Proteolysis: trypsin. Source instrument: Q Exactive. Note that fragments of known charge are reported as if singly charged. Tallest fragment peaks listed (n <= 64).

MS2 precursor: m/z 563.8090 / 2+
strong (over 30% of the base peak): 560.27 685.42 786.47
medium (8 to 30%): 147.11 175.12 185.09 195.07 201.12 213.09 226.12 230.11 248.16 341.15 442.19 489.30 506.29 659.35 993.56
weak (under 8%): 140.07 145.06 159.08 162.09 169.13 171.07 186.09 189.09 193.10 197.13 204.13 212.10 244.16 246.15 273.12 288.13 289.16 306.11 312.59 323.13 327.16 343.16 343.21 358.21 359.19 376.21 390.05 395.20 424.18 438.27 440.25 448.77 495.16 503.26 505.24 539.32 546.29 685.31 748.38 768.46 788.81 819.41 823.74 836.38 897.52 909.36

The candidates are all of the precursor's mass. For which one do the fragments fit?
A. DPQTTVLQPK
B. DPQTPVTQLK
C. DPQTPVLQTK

Option: C; peptide: DPQTPVLQTK. Matching b and y ions: 9 for A, 9 for B and 11 for C.

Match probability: 99%
Annotation: [(147.11, "y1"), (248.16, "y2"), (376.21, "y3"), (489.30, "y4"), (685.42, "y6"), (343.21, "y6++"), (786.47, "y7"), (506.29, "y9++"), (213.09, "b2"), (341.15, "b3"), (442.19, "b4"), (358.21, "y3-H2O"), (359.19, "y3-NH3"), (768.46, "y7-H2O"), (448.77, "y8-H2O++"), (993.56, "y9-H2O"), (195.07, "b2-H2O"), (323.13, "b3-H2O"), (424.18, "b4-H2O"), (185.09, "a2"), (169.13, "internal PV-CO"), (197.13, "internal PV"), (212.10, "internal QT-H2O"), (226.12, "internal PQ"), (230.11, "internal QT"), (327.16, "internal PQT"), (438.27, "internal PVLQ")]